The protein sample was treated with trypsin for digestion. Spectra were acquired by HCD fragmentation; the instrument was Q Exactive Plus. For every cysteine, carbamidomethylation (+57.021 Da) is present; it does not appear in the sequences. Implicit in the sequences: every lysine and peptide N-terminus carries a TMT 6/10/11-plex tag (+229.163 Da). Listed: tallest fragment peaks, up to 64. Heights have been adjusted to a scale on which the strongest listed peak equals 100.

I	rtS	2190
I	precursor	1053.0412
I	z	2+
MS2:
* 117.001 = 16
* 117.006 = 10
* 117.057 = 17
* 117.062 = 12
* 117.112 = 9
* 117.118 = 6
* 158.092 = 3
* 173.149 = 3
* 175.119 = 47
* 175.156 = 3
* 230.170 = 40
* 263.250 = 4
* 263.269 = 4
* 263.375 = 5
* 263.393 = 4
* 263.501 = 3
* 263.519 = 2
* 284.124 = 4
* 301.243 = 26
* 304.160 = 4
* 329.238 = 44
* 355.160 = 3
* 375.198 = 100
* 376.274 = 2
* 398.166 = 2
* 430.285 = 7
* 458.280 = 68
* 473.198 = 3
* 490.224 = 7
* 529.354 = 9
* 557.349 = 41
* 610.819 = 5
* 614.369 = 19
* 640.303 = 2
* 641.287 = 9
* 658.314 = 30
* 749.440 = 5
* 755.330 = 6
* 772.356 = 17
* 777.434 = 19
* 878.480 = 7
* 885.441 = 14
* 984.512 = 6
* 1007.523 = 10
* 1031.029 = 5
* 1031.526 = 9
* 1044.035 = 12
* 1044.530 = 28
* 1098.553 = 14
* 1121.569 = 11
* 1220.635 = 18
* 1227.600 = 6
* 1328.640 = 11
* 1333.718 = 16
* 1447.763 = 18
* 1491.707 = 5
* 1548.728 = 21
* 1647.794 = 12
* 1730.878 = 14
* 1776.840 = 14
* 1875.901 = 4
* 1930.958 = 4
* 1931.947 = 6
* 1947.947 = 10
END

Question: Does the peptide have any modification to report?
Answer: Nope.

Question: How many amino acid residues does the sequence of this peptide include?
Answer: Residues: 17.

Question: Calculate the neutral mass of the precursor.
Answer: 2104.068 Da, the result of (m/z minus 1.00728) times 2.

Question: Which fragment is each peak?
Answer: y1-17 = 158.092, y1 = 175.119, whole tag = 230.170, internal-PAD = 284.124, a1 = 301.243, y2 = 304.160, b1 = 329.238, internal-PADA = 355.160, y3 = 375.198, internal-NPAD = 398.166, a2 = 430.285, b2 = 458.280, y4-17 = 473.198, y4 = 490.224, a3 = 529.354, b3 = 557.349, b4 = 614.369, y6-18 = 640.303, y6-17 = 641.287, y6 = 658.314, a5 = 749.440, y7-17 = 755.330, y7 = 772.356, b5 = 777.434, b6 = 878.480, y8 = 885.441, y9 = 984.512, b7 = 1007.523, precursor-18^2+ = 1044.035, precursor-17^2+ = 1044.530, y10 = 1098.553, b8 = 1121.569, b9 = 1220.635, y11 = 1227.600, y12 = 1328.640, b10 = 1333.718, b11 = 1447.763, y13 = 1491.707, y14 = 1548.728, y15 = 1647.794, b14 = 1730.878, y16 = 1776.840, b16 = 1930.958, b16 13C = 1931.947

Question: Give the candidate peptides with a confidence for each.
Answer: VEVGYTENVINPADAER - secure

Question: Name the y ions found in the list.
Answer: y1, y2, y3, y4, y6, y7, y8, y9, y10, y11, y12, y13, y14, y15 and y16.